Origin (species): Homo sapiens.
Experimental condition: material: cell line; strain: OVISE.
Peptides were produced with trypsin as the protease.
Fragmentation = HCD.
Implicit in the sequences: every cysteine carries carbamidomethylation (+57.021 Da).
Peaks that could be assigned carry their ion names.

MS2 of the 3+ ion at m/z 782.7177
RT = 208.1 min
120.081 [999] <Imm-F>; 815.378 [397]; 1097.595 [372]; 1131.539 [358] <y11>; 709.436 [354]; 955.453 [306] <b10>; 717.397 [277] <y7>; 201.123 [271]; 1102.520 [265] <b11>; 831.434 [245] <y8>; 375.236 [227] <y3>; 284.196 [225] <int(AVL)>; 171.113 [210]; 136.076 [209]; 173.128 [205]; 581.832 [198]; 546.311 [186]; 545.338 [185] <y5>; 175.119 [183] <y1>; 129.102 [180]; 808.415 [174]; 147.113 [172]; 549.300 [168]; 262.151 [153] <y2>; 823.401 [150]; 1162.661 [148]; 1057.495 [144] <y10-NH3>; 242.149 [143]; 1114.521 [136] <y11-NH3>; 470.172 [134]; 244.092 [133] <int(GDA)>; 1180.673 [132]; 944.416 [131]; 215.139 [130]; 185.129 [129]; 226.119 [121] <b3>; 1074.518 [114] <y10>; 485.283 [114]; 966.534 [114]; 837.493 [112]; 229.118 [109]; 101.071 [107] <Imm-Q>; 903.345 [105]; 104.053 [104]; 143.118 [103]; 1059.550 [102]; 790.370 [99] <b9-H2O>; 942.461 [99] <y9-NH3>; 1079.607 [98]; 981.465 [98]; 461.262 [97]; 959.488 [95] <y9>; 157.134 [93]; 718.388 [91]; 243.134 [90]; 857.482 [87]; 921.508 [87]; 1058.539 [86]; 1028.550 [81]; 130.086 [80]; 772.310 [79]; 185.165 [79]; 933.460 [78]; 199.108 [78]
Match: APGEPTPASFFIGDQNGDAVLSR (99%)
Chemical formula: C103H156N28O35; Calculated monoisotopic mass: 2345.1288 Da; Precursor error: +1.1 ppm; Backbone bonds with an ion: 12 of 22; Protein match: Centrosomal protein of 170 kDa protein B (CEP170B, Q9Y4F5); Position in protein: 788-810; Protein's organism: Homo sapiens; Measured neutral mass: 2345.131 Da